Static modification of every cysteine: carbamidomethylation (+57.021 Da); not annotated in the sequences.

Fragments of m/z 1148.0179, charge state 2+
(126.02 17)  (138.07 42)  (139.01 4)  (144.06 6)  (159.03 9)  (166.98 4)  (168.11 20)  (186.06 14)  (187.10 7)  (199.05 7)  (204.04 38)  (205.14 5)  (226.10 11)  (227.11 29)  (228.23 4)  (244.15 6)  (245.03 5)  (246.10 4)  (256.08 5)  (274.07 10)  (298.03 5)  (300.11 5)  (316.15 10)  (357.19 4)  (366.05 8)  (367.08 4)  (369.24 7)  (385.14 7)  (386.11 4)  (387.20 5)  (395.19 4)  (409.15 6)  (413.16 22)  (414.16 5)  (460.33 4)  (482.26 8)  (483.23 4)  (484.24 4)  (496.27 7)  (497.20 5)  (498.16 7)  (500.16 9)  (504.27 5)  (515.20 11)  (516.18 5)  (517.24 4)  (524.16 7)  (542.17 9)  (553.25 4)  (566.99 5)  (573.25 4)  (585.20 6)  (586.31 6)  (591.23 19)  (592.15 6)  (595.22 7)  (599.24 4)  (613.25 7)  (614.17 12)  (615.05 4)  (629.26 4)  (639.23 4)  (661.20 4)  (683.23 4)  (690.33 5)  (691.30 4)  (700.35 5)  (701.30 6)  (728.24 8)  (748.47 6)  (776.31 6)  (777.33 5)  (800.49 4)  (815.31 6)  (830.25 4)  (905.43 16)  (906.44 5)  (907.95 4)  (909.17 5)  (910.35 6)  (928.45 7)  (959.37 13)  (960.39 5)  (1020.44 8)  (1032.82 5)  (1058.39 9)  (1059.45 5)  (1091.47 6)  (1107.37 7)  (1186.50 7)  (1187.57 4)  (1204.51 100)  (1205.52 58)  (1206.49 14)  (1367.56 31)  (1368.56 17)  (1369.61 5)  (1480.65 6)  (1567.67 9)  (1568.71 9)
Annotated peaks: y(2) +VK (246.10) | y(4) +EE (504.27) | y(5) +S (591.23) | y(6) +V (690.33) | y(8) +SQ (905.43) | y(9) +D (1020.44) | y(11) +PS (1204.51) | y(12) +Y (1367.56) | y(13) +L (1480.65) | y(14) +S (1567.67) | b(3) +ADE (316.15) | b(4) +P (413.16) | b(5) +Q(+0.98) (542.17) | b(6) +W (728.24) | b(7) +S (815.31) | b(8) +L (928.45) | b(9) +Y (1091.47) | y(3)-18 (357.19) | y(5)-18 (573.25) | y(11)-18 (1186.50) | b(3)-18 (298.03) | b(4)-18 (395.19) | b(5)-18 (524.16) | b(8)-18 (910.35) | a(4) (385.14) | b(4)+i (414.16) | y(5)+i (592.15) | y(8)+i (906.44) | y(11)+i (1205.52) | y(12)+i (1368.56) | y(14)+i (1568.71)
Putative peptide: ADEPQ(+0.98)WSLYPSDSQVSEEVK 0.99
Modifications: deamidation on Q5; Formula: C100H147N23O39; Calculated mass: 2294.0227 Da; Precursor error: -0.6 ppm; Bonds covered: 13 of 19; Protein: Secretogranin-1 (CHGB, P05060); Position in protein: 134-153; Observed mass: 2294.021 Da

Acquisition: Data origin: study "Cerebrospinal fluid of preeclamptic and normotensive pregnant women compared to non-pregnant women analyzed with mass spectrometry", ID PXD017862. Species sampled: Homo sapiens. Experimental condition: material: cerebrospinal fluid. Enzyme: trypsin. MS/MS on Orbitrap Fusion Lumos, fragmentation by HCD. Fragment tolerance: 0.5 m/z.